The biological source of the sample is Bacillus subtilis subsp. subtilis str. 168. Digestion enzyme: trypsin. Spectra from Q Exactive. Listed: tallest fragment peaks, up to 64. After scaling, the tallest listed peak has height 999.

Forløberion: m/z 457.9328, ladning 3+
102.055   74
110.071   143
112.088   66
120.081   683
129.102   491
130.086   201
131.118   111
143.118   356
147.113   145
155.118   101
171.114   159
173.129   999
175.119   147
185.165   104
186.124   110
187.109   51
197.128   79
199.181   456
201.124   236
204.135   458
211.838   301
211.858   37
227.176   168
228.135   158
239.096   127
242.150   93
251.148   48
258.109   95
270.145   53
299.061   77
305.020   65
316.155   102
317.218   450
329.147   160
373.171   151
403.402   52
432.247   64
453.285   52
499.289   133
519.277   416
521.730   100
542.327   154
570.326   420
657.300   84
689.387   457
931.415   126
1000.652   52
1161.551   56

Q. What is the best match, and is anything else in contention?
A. KIAADALGLSDIGK [0.99]

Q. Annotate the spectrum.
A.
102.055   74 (?)
110.071   143 (?)
112.088   66 (?)
120.081   683 (?)
129.102   491 (y_1-18)
130.086   201 (y_1-17)
131.118   111 (?)
143.118   356 (?)
147.113   145 (y_1)
155.118   101 (?)
171.114   159 (?)
173.129   999 (?)
175.119   147 (?)
185.165   104 (?)
186.124   110 (y_2-18)
187.109   51 (y_2-17)
197.128   79 (?)
199.181   456 (?)
201.124   236 (?)
204.135   458 (y_2)
211.838   301 (?)
211.858   37 (?)
227.176   168 (?)
228.135   158 (?)
239.096   127 (?)
242.150   93 (int(ALG))
251.148   48 (?)
258.109   95 (int(AAD))
270.145   53 (?)
299.061   77 (?)
305.020   65 (?)
316.155   102 (?)
317.218   450 (y_3)
329.147   160 (int(AADA))
373.171   151 (int(GLSD))
403.402   52 (?)
432.247   64 (y_4)
453.285   52 (?)
499.289   133 (b_5)
519.277   416 (y_5)
521.730   100 (?)
542.327   154 (a_6)
570.326   420 (b_6)
657.300   84 (?)
689.387   457 (y_7)
931.415   126 (?)
1000.652   52 (?)
1161.551   56 (?)

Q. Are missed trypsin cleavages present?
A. 1, on the C-terminal side of K1.